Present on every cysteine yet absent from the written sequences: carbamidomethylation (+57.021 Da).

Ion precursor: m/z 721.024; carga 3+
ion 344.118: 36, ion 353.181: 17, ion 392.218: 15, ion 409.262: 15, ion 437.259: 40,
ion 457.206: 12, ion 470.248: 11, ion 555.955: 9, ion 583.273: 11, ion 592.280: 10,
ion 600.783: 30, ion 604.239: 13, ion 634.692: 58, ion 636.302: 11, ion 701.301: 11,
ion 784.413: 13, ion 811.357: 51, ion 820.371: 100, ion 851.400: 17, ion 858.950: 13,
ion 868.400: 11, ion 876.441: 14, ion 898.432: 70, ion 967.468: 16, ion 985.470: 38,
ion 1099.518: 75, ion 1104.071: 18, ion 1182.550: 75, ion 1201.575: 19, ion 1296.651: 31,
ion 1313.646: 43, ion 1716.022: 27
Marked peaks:
ion	m/z
y3 +M(+15.99)LI	392.218
b4	437.259
b7 +PSY	784.413
b8 +N	898.432
b9 +S	985.470
b10 +N	1099.518
b11 2+ +T	600.783
b12 +L	1313.646
b9-H2O	967.468
b11-H2O	1182.550
b11-NH3 2+	592.280
b15-NH3 2+	820.371
internal NND	344.118
internal LNND	457.206
Leading candidate: SIVHPSYNSNTLNNDIM(+15.99)LI 0.90
Modifications: oxidation on M17
Chemical formula: C93H149N25O32S
Monoisotopic mass: 2160.0521 Da
Matched intensity: 61%
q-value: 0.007
From protein: Serine protease 1 (PRSS1, P00760)
Location: 93-111
Organism: Bos taurus
Order taken from the database: S1-H4, P5-Y7, N13-I16, M17-I19

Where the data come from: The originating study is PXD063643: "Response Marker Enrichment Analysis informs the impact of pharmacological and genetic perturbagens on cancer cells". Source organism: Homo sapiens. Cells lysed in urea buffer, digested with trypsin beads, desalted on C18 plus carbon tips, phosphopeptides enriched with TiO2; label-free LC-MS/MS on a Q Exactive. The sample: strain: MV4-11; material: acute myeloid leukaemia cell line cells; health: acute myeloid leukaemia; treatment: cytarabine; dose: 2 µM; time: 6 h; extract: phosphopeptide enrichment (TiO2). Digest: trypsin. The instrument in this experiment was Q Exactive.